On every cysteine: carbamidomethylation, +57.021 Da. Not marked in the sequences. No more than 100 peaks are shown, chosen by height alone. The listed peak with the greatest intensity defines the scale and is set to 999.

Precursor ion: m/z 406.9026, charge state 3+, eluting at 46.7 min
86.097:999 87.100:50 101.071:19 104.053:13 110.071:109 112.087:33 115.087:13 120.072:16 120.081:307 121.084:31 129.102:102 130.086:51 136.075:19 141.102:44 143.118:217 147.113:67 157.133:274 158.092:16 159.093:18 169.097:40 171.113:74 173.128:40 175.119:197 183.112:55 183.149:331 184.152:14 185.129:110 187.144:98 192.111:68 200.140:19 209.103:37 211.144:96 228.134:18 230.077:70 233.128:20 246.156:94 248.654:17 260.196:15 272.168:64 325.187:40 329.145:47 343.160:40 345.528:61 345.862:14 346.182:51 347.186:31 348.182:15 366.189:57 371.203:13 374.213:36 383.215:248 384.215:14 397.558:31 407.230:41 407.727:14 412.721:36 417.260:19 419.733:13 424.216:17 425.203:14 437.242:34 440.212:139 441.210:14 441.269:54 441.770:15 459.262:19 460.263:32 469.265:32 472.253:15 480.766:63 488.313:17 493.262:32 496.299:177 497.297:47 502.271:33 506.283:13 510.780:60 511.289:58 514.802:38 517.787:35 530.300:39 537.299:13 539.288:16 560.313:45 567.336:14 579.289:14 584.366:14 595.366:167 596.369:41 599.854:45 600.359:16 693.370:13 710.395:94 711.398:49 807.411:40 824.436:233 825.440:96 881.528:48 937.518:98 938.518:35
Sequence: IAPLNDVIHAR (99%)
Modified residues: none | Error: -1.7 ppm | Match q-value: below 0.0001 | Source protein: Uncharacterized protein (DPMN_185132, A0A9D4DLL6) | Protein positions: 165-175 | Protein's organism: Dreissena polymorpha | Observed mass: 1217.686 Da
Fragment annotation: imm L/I 86.097, imm L/I 13C 87.100, imm H 110.071, imm R-NH3 112.087, AP-CO internal 141.102, a2 157.133, y1-NH3 158.092, AP internal 169.097, y1 175.119, PL-CO internal 183.149, PL-CO internal 13C 184.152, b2 185.129, y3(2+) 192.111, LN-CO internal 200.140, HA internal 209.103, PL internal 211.144, LN internal 228.134, ND internal 230.077, y2 246.156, y4(2+) 248.654, PLN internal 325.187, NDV internal 329.145, LND internal 343.160, y9(3+) 345.528, y9(3+) 13C 345.862, y3-NH3 366.189, y3 383.215, y3 13C 384.215, y7(2+) 412.721, PLND internal 440.212, y8-H2O(2+) 460.263, y8(2+) 469.265, y4 496.299, y4 13C 497.297, y9(2+) 517.787, y5 595.366, y5 13C 596.369, y6-NH3 693.370, y6 710.395, y6 13C 711.398, y7-NH3 807.411, y7 824.436, y7 13C 825.440, y8 937.518, y8 13C 938.518

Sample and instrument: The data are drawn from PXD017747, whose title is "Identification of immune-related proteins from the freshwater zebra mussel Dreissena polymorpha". The sample comes from Dreissena polymorpha. Proteolytic enzyme: trypsin. Mass spectrometer: Q Exactive HF.